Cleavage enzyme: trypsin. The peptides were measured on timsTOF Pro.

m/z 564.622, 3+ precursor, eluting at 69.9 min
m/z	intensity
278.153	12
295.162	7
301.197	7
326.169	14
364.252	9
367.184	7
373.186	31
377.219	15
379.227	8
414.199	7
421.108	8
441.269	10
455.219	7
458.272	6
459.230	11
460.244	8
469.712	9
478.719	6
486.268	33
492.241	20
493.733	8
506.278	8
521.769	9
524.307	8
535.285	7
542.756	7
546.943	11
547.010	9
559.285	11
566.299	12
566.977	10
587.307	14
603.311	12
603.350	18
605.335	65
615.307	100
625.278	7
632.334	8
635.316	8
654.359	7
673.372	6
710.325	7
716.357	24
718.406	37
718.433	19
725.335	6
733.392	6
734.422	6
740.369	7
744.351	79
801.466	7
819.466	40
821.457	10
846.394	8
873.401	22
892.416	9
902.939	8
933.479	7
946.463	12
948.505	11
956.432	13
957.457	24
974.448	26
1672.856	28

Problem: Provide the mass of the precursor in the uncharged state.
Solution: In daltons, 1690.844, from (m/z − 1.00728) × 3.

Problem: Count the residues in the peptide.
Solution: Length: 14 residues.

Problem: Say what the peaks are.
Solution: y2 +MK 278.153 | y3 +V 377.219 | y4 +D 492.241 | y5 +L 605.335 | y6 +I 718.406 | y7 +T 819.466 | y8 +E 948.505 | b3 +RTD 373.186 | b4 +L 486.268 | b5 +E 615.307 | b6 +E 744.351 | b7 +E 873.401 | b8 +T 974.448 | y7-18 801.466 | b8-18 956.432 | b8-18^2+ 478.719 | a4 458.272 | a6 716.357 | internal ILDV 441.269 | internal LDVM 459.230

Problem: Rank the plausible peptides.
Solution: RTDLEEETILDVMK [firm, 99%]

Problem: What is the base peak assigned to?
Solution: mz=615.307; ion=b5; description=the first 5 residues (RTDLE), charge 1+

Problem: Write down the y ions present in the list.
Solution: y2, y3, y4, y5, y6, y7 and y8.

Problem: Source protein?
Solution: Transcription termination/antitermination protein NusA (nusA, A0A1M5G7I2), residues 396 to 409.

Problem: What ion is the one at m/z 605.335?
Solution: The ion observed at m/z 605.335 is y5. It represents the last 5 residues (LDVMK), charge 1+.